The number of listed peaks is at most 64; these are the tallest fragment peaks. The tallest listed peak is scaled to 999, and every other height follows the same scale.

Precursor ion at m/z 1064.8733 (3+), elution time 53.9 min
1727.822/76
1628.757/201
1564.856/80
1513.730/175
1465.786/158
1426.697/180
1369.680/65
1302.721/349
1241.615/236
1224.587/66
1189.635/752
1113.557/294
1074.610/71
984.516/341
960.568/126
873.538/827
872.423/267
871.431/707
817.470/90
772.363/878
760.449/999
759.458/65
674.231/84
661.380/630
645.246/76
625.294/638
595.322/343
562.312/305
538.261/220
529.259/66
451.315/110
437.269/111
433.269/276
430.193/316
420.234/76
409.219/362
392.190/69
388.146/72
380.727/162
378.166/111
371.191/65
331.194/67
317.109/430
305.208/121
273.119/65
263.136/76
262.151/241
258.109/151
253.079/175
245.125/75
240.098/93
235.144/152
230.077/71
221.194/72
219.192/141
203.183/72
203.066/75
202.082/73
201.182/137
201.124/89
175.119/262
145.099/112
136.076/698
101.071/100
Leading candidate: [iTRAQ8plex]-QEVVISNDIYVDSGQQEIVFSEFSR, very strong
Modifications: an iTRAQ 8-plex tag on the N-terminus | Chemical formula: C134[13C]7H218N35[15N]O48 | Precursor mass error: +1.6 ppm | Explained intensity: 82% | Taxon: Penaeus vannamei | Neutral mass: 3191.598 Da | Peptide ends: one end was not made by the enzyme
Peak identities:
1727.822/76 [y_15]
1628.757/201 [y_14]
1564.856/80 [b_11]
1513.730/175 [y_13]
1465.786/158 [b_10]
1426.697/180 [y_12]
1369.680/65 [y_11]
1302.721/349 [b_9]
1241.615/236 [y_10]
1224.587/66 [y_10-NH3]
1189.635/752 [b_8]
1113.557/294 [y_9]
1074.610/71 [b_7]
984.516/341 [y_8]
960.568/126 [b_6]
873.538/827 [b_5]
872.423/267 [unknown]
871.431/707 [y_7]
817.470/90 [unknown]
772.363/878 [y_6]
760.449/999 [b_4]
759.458/65 [unknown]
674.231/84 [unknown]
661.380/630 [b_3]
645.246/76 [unknown]
625.294/638 [y_5]
595.322/343 [unknown]
562.312/305 [b_2]
538.261/220 [y_4]
529.259/66 [unknown]
451.315/110 [unknown]
437.269/111 [unknown]
433.269/276 [b_1]
430.193/316 [int(ISND)]
420.234/76 [unknown]
409.219/362 [y_3]
392.190/69 [y_3-NH3]
388.146/72 [int(DSGQ)]
380.727/162 [unknown]
378.166/111 [int(YVD)]
371.191/65 [int(QEI)]
331.194/67 [unknown]
317.109/430 [int(SND)]
305.208/121 [unknown]
273.119/65 [int(SGQ)]
263.136/76 [unknown]
262.151/241 [y_2]
258.109/151 [int(QE)]
253.079/175 [unknown]
245.125/75 [y_2-NH3]
240.098/93 [int(QE-H2O)]
235.144/152 [unknown]
230.077/71 [int(ND)]
221.194/72 [unknown]
219.192/141 [unknown]
203.183/72 [unknown]
203.066/75 [int(DS)]
202.082/73 [int(SN)]
201.182/137 [unknown]
201.124/89 [int(IS)]
175.119/262 [y_1]
145.099/112 [unknown]
136.076/698 [imm Y]
101.071/100 [imm Q]

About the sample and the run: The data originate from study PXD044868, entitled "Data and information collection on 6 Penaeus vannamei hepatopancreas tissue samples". Taxon: Penaeus vannamei. Recorded for this sample: material: hepatopancreas; treatment: white spot syndrome virus infection; time: 12 h post infection. Proteins were subjected to digestion with trypsin. Instrument for these spectra: Q Exactive HF.